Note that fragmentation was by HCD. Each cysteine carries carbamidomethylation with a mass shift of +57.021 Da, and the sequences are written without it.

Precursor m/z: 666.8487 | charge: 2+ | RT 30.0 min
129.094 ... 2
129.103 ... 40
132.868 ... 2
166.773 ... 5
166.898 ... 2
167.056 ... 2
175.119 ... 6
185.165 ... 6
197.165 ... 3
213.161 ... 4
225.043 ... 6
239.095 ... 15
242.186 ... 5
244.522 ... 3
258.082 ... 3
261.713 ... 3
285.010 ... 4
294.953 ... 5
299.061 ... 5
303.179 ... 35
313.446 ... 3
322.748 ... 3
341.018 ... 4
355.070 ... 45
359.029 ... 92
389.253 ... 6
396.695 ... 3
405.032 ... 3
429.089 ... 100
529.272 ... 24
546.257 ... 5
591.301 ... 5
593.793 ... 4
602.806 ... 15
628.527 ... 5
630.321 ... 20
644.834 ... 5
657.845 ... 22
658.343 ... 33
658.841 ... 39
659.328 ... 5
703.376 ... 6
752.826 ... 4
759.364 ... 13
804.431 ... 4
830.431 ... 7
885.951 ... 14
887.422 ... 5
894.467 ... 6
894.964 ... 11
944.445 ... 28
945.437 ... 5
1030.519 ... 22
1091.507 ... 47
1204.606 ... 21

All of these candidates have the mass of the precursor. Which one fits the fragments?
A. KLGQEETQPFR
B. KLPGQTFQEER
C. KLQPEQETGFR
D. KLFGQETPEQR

Best fit: D
Matched b and y ions stand at 6 for A, 6 for B, 6 for C and 16 for D.

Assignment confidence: 99%
Labelled peaks: 175.119 (y1+), 303.179 (y2+), 529.272 (y4+), 630.321 (y5+), 759.364 (y6+), 887.422 (y7+), 944.445 (y8+), 1091.507 (y9+), 546.257 (y9++), 1204.606 (y10+), 602.806 (y10++), 242.186 (b2+), 389.253 (b3+), 703.376 (b6+), 804.431 (b7+), 1030.519 (b9+), 593.793 (y10-H2O++), 657.845 (prec-H2O++), 658.343 (prec-NH3++), 658.841 (prec-NH3++ M+1)